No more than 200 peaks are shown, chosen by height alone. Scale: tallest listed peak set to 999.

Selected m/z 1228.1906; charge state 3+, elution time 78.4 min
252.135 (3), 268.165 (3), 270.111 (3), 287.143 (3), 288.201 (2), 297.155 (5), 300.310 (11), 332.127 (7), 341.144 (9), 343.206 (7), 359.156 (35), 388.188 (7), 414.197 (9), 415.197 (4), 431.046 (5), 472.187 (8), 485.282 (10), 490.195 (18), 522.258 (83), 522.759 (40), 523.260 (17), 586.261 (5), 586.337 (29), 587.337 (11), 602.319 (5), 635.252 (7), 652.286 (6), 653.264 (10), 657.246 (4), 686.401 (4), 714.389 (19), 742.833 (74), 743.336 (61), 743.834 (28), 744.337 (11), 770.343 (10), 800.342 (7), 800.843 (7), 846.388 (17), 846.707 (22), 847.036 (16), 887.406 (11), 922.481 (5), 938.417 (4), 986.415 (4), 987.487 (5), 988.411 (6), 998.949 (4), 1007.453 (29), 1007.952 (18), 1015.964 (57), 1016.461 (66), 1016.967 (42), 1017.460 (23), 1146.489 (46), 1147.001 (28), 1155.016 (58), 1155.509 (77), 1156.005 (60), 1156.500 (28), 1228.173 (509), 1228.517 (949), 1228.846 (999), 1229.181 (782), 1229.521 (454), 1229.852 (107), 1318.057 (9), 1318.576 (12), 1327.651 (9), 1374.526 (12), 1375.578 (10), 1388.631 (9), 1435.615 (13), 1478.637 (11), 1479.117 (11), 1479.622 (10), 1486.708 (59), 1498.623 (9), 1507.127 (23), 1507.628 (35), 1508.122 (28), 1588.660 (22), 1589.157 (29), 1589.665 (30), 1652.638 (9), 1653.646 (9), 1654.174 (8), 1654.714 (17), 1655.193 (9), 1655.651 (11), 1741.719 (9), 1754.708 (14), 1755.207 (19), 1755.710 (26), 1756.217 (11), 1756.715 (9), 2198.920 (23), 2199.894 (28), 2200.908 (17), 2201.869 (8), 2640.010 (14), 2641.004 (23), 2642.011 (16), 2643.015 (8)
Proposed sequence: SAAEMYGSSFDLDYDFQRDYYDRMYSYPAR
Assignment confidence: high, 90%
Modified residues: none | Formula: C164H224N40O54S2 | Calculated monoisotopic mass: 3681.5453 Da | Bonds covered: 12 of 29 | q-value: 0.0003 | Observed mass: 3681.550 Da | Residues the ladder does not order: S1-E4, G7-D13, Y14-D15, F16-R18, Y20-D22, M24-Y25, S26-Y27, P28-A29
Identified fragments: y3 343.206; y5(2+) 297.155; y7 887.406; y8(2+) 522.258; y11(2+) 742.833; y12(2+) 800.342; y15(2+) 1015.964; y17(2+) 1155.016; b4 359.156; b5 490.195; b6 653.264; b13 1374.526; b15 1652.638; b19 2198.920; b22 2640.010; b29(2+) 1754.708; y10-H2O(2+) 652.286; y15-NH3(2+) 1007.453; y17-NH3(2+) 1146.489; y20-NH3(2+) 1318.057; y23-NH3(2+) 1478.637; y24-NH3(2+) 1507.127; y25-NH3(2+) 1588.660; y26-NH3(2+) 1654.174; b4-H2O 341.144; b5-H2O 472.187; b6-H2O 635.252; AEM internal 332.127; y8(2+) iso1 522.759; y8(2+) iso2 523.260; y11(2+) iso1 743.336; y11(2+) iso2 743.834; y11(2+) iso3 744.337; y12(2+) iso1 800.843; y15-NH3(2+) iso1 1007.952; y15(2+) iso1 1016.461; y15(2+) iso2 1016.967; y15(2+) iso3 1017.460; y17(2+) iso1 1155.509; y17(2+) iso2 1156.005; y17(2+) iso3 1156.500; y24-NH3(2+) iso1 1507.628; y24-NH3(2+) iso2 1508.122; y25-NH3(2+) iso1 1589.157; y25-NH3(2+) iso2 1589.665; b15 iso1 1653.646; b29(2+) iso1 1755.207; b29(2+) iso2 1755.710; b29(2+) iso3 1756.217; b22 iso1 2641.004; b22 iso2 2642.011; b22 iso3 2643.015

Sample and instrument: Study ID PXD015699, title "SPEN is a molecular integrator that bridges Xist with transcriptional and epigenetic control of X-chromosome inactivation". The sample is from Mus musculus. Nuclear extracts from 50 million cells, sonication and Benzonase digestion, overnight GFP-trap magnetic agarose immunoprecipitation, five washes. Peptides were generated by digestion with trypsin. Measured on Q Exactive HF-X (HCD).